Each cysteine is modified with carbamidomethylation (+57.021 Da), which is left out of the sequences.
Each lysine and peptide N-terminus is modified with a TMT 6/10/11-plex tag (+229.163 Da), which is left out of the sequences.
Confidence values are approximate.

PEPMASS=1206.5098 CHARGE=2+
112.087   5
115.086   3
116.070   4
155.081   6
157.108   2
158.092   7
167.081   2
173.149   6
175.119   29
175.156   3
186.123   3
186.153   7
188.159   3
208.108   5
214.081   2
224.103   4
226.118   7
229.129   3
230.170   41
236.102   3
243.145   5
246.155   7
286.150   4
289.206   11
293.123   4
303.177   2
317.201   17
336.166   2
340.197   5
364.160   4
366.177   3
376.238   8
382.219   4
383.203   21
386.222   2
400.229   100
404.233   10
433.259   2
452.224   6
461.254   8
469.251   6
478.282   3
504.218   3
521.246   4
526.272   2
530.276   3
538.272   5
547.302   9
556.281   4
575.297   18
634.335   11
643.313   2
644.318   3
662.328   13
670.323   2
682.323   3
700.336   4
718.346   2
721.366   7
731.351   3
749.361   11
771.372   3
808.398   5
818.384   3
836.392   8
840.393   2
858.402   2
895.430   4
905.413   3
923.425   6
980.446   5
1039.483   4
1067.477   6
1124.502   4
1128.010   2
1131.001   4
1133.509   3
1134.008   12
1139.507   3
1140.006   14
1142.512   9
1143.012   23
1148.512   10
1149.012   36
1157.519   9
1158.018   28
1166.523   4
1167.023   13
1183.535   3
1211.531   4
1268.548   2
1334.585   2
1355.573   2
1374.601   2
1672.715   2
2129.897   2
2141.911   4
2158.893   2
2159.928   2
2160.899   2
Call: SSGNSSSSGSGSGSTSAGSSS[+79.9663]PGAR
Confidence in the match: 98%
Mods: phosphorylation on S21
Elemental formula: C84[13C]4H148N30[15N]O46P
From protein: Aspartyl/asparaginyl beta-hydroxylase (ASPH, Q12797)
Residues: 9-33
Taxon: Homo sapiens
Observed mass: 2411.005 Da
Stretches of unproven order: T15-S21
Explained peaks:
m/z 175.119: y1
m/z 246.155: y2
m/z 303.177: y3
m/z 400.229: y4
m/z 317.201: b1
m/z 404.233: b2
m/z 461.254: b3
m/z 575.297: b4
m/z 662.328: b5
m/z 749.361: b6
m/z 836.392: b7
m/z 923.425: b8
m/z 980.446: b9
m/z 1067.477: b10
m/z 1124.502: b11
m/z 1211.531: b12
m/z 1268.548: b13
m/z 1355.573: b14
m/z 157.108: y1-18
m/z 158.092: y1-17
m/z 229.129: y2-17
m/z 286.150: y3-17
m/z 382.219: y4-18
m/z 383.203: y4-17
m/z 469.251: y5-98
m/z 556.281: y6-98
m/z 643.313: y7-98
m/z 700.336: y8-98
m/z 771.372: y9-98
m/z 858.402: y10-98
m/z 1334.585: y16-98
m/z 386.222: b2-18
m/z 644.318: b5-18
m/z 731.351: b6-18
m/z 818.384: b7-18
m/z 905.413: b8-18
m/z 289.206: a1
m/z 376.238: a2
m/z 433.259: a3
m/z 547.302: a4
m/z 634.335: a5
m/z 721.366: a6
m/z 808.398: a7
m/z 895.430: a8
m/z 1039.483: a10
m/z 1183.535: a12
m/z 1157.519: precursor-98^2+
m/z 155.081: PG internal
m/z 226.118: PGA internal
m/z 112.087: imm R-17
m/z 230.170: whole tag

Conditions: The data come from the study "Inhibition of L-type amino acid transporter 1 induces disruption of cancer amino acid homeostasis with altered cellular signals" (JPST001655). Sample species: Homo sapiens. Experimental condition: material: biliary tract cancer cells; strain: KKU-100; time: 15 min; extract: Fe(III)-IMAC phosphopeptide enrichment. The proteins were cleaved with trypsin. Spectra from Q Exactive.